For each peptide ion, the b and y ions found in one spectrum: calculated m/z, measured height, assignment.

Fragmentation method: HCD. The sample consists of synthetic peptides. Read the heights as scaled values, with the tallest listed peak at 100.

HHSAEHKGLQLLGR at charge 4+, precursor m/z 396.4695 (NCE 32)
138.066 4 b2++, 173.116 4 y3++, 175.119 26 y1, 181.582 2 b3++, 229.658 1 y4++, 232.140 73 y2, 275.125 36 b2, 281.622 1 b5++
295.476 1 b8+++, 333.170 2 b9+++, 345.224 100 y3, 350.152 8 b6++, 362.157 5 b3, 414.199 4 b7++, 433.194 5 b4, 442.710 9 b8++
442.787 1 y8++, 458.309 49 y4, 499.252 9 b9++, 511.317 4 y9++, 562.237 15 b5, 563.281 7 b10++, 586.367 3 y5, 619.823 1 b11++
699.296 7 b6, 756.473 11 y7, 884.568 2 y8

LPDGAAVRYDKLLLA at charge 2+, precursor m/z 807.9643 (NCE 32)
203.139 11 y2, 211.144 8 b2, 326.171 8 b3, 383.193 3 b4, 454.230 6 b5, 529.767 5 b10++, 593.814 49 b11++, 645.382 9 y12++
650.356 90 b12++, 706.898 100 b13++, 751.422 15 y14++, 763.440 34 b14++, 780.436 6 b8, 1058.526 13 b10, 1161.699 5 y10, 1186.621 16 b11
1289.758 5 y12, 1299.706 14 b12, 1404.785 9 y13, 1412.790 6 b13

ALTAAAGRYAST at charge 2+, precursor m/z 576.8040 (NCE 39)
120.066 16 y1, 185.128 64 b2, 207.098 11 y2, 286.176 27 b3, 357.213 7 b4, 428.250 4 b5, 441.198 1 y4, 499.287 1 b6
517.275 1 b11++, 597.299 4 y5, 654.321 46 y6, 712.410 8 b8, 725.358 80 y7, 796.395 100 y8, 867.432 62 y9, 875.473 4 b9
946.510 4 b10, 968.480 51 y10, 1033.542 2 b11, 1081.564 2 y11